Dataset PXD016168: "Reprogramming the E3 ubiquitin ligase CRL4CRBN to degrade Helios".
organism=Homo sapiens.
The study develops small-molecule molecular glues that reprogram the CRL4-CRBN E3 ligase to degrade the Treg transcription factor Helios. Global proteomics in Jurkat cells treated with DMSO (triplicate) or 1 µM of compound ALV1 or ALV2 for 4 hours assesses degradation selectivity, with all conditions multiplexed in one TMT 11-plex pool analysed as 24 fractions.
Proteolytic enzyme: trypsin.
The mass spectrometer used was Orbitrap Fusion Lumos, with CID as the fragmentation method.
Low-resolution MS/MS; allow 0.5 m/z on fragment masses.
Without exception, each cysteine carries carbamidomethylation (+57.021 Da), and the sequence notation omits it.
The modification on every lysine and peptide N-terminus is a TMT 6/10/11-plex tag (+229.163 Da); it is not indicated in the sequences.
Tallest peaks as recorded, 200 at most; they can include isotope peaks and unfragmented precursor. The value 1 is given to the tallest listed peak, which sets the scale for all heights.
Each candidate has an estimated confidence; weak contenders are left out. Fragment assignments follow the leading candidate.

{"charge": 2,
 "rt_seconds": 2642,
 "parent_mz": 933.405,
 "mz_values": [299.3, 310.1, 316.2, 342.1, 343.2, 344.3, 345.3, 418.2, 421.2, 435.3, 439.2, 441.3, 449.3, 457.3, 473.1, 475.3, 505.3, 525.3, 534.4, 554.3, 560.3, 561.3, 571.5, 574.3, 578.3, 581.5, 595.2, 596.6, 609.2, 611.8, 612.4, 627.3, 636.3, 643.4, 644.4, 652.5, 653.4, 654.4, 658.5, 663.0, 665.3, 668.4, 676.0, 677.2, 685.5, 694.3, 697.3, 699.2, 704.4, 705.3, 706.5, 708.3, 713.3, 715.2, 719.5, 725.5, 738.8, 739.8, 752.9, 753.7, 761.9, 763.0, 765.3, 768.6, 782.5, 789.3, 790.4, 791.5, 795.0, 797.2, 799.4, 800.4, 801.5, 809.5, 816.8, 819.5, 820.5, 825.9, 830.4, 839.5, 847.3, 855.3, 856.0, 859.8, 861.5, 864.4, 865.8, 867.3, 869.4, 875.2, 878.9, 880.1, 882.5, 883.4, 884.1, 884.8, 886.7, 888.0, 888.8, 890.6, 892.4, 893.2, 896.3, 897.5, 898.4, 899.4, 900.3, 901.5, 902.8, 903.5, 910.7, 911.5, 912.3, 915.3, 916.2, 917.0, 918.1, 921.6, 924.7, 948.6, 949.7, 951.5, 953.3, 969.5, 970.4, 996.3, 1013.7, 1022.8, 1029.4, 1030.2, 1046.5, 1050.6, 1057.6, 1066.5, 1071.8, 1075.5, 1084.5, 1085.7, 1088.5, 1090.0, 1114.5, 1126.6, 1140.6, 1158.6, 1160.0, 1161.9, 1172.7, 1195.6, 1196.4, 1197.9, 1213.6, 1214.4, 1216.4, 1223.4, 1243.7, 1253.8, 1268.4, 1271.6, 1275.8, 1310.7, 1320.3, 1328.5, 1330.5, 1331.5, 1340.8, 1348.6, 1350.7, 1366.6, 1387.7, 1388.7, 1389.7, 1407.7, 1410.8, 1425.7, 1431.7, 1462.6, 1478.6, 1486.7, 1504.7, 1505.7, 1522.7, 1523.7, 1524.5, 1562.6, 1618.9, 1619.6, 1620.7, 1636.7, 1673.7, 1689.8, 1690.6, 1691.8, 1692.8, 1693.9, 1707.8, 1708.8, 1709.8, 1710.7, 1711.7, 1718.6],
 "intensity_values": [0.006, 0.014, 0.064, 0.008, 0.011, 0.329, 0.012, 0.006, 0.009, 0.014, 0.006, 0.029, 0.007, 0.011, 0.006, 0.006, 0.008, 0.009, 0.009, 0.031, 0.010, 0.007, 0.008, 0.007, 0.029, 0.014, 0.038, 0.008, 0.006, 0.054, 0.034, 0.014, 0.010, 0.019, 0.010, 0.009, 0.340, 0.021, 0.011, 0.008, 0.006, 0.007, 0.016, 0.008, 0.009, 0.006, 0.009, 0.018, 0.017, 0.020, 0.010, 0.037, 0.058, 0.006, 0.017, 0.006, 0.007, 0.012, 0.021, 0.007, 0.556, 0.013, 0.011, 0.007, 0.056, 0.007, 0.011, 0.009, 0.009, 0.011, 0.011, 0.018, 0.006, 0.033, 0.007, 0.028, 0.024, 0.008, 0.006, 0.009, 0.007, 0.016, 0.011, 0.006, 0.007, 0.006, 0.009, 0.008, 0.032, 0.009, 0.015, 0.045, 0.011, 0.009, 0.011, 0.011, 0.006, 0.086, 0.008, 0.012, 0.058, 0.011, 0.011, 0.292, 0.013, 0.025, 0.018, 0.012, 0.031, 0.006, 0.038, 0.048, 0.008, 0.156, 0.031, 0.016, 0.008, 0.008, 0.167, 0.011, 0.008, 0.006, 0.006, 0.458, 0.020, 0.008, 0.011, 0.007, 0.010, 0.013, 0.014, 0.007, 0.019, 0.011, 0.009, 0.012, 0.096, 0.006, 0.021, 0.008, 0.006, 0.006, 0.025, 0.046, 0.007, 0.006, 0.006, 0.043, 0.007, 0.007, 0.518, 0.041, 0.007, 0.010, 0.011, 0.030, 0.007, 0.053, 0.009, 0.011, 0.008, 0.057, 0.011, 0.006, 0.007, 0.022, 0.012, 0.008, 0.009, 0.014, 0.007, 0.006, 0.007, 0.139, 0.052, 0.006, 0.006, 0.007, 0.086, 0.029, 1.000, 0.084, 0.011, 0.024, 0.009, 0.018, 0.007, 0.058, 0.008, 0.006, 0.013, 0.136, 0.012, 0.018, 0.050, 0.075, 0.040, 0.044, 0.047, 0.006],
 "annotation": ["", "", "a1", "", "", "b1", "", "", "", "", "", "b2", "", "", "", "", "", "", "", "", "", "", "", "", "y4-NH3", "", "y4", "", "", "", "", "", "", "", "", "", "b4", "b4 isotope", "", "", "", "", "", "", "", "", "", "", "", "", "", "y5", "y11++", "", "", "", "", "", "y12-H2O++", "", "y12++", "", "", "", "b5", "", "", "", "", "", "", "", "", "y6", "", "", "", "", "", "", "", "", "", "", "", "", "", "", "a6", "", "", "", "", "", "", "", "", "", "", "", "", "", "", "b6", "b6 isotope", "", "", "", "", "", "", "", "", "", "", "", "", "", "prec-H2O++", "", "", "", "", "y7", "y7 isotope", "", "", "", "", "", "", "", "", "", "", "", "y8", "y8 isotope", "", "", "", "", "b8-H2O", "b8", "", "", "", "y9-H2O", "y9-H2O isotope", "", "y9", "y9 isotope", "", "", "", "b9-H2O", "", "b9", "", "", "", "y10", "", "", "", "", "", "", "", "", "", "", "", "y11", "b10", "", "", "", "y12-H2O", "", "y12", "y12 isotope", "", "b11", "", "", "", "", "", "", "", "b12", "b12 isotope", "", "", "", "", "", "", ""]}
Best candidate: NPPDEDCTICMER [very high]
Theoretical neutral mass: 1864.7957 Da | Bonds covered: 12 of 12 | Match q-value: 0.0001 | Protein match: E3 ubiquitin-protein ligase DTX1 (DTX1, Q86Y01) | Protein's organism: Homo sapiens | Neutral mass: 1864.795 Da | Residues whose order the peaks leave open: none